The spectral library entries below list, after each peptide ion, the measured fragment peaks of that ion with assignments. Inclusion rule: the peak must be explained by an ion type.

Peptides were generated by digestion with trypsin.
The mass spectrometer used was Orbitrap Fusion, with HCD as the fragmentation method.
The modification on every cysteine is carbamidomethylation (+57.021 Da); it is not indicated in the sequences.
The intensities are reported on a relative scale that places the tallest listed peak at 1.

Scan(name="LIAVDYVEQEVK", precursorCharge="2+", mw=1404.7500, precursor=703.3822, msms=[(199.180, 1.00, "a2+"), (1179.589, 0.65, "y10+"), (227.175, 0.62, "b2+"), (298.212, 0.43, "b3+"), (136.076, 0.38, "Imm-Y"), (1009.484, 0.31, "y8+"), (129.102, 0.21, "y1-H2O+"), (503.283, 0.18, "y4+"), (1108.551, 0.17, "y9+"), (147.113, 0.17, "y1+"), (894.457, 0.14, "y7+"), (632.325, 0.09, "y5+"), (130.087, 0.08, "y1-NH3+"), (378.165, 0.08, "internal-VDY"), (731.396, 0.07, "y6+")])
Conf.: 99%

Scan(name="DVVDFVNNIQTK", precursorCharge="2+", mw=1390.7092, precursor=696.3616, msms=[(187.108, 1.00, "a2+"), (215.102, 0.97, "b2+"), (1078.554, 0.34, "y9+"), (717.390, 0.33, "y6+"), (816.458, 0.28, "y7+"), (376.219, 0.18, "y3+"), (964.526, 0.18, "y8+ M+1"), (963.526, 0.18, "y8+"), (147.113, 0.16, "y1+"), (362.172, 0.15, "internal-VDF"), (314.171, 0.13, "b3+"), (248.161, 0.13, "y2+"), (1177.622, 0.13, "y10+"), (603.348, 0.12, "y5+"), (358.208, 0.11, "y3-H2O+"), (429.198, 0.10, "b4+"), (489.303, 0.10, "y4+"), (130.086, 0.09, "y1-NH3+"), (576.266, 0.08, "b5+"), (235.107, 0.07, "internal-DF-CO"), (242.150, 0.07, "internal-IQ"), (1061.527, 0.07, "y9-NH3+"), (129.102, 0.06, "y1-H2O+"), (214.155, 0.06, "internal-IQ-CO"), (263.103, 0.06, "internal-DF")])
Conf.: 99%

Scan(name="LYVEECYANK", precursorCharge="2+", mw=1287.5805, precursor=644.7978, msms=[(249.160, 1.00, "a2+"), (277.155, 0.72, "b2+"), (1012.440, 0.56, "y8+"), (913.371, 0.49, "y7+"), (136.076, 0.48, "Imm-Y"), (784.329, 0.18, "y6+"), (129.102, 0.16, "y1-H2O+"), (147.113, 0.16, "y1+"), (655.287, 0.12, "y5+"), (332.193, 0.11, "y3+"), (201.123, 0.11, "internal-VE-CO"), (261.156, 0.10, "y2+"), (235.144, 0.10, "internal-YV-CO"), (229.118, 0.08, "internal-VE"), (263.140, 0.07, "internal-YV"), (130.086, 0.06, "y1-NH3+"), (1175.500, 0.06, "y9+"), (376.222, 0.05, "b3+")])
Conf.: 99%